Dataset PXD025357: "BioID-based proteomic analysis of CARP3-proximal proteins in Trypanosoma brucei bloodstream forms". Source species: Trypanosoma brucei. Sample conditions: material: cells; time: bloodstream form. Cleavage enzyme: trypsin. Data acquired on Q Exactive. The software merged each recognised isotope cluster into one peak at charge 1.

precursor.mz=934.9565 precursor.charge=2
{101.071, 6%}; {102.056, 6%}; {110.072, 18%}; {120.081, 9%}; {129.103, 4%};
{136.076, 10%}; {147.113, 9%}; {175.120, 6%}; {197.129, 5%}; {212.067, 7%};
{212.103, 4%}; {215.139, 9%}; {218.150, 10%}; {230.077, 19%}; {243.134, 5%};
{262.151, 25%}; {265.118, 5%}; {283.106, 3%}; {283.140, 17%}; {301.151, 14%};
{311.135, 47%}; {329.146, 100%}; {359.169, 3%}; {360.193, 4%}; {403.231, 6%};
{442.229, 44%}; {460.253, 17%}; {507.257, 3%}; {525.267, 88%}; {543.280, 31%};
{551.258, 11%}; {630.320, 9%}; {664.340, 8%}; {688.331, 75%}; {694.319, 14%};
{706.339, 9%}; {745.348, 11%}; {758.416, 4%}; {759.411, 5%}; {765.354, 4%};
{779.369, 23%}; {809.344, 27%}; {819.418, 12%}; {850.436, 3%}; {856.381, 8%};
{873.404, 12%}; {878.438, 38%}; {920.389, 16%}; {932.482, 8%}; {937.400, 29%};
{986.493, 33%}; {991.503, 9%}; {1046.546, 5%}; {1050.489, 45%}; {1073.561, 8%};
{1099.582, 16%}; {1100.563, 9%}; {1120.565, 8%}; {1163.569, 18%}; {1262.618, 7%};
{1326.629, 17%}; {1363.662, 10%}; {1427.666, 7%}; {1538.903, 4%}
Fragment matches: y1 147.113 | y2 218.150 | y4 403.231 | y5 460.253 | y7 694.319 | y8 809.344 | y9 937.400 | y10 1050.489 | y11 1163.569 | y12 1326.629 | y13 1427.666 | b2 230.077 | b3 329.146 | b4 442.229 | b5 543.280 | b6 706.339 | b7 819.418 | b11 1262.618 | y1-18 129.103 | y7-64 630.320 | y8-64 745.348 | y9-64 873.404 | y9-17 920.389 | y10-64 986.493 | b2-18 212.067 | b3-18 311.135 | b5-18 525.267 | b6-18 688.331 | a3 301.151 | LT-18 internal 197.129 | LT internal 215.139 | TY internal 265.118 | Q immonium 101.071 | Y immonium 136.076
Assignment: [+27.9949]-NSVLTYLLQDSM[+15.9949]GGQAK
Posterior probability: 90%
Not ruled out: none in contention
Modifications: formylation on the N-terminus and oxidation on M12; Mass error: -0.1 ppm; Explained intensity: 73%; Bond coverage: 14 of 16; Protein: Kinesin-like protein (Tb10.61.1750, Q388B7); Taxon: Trypanosoma brucei; Observed mass: 1867.898 Da; Stretches of unproven order: N1-S2, G14-Q15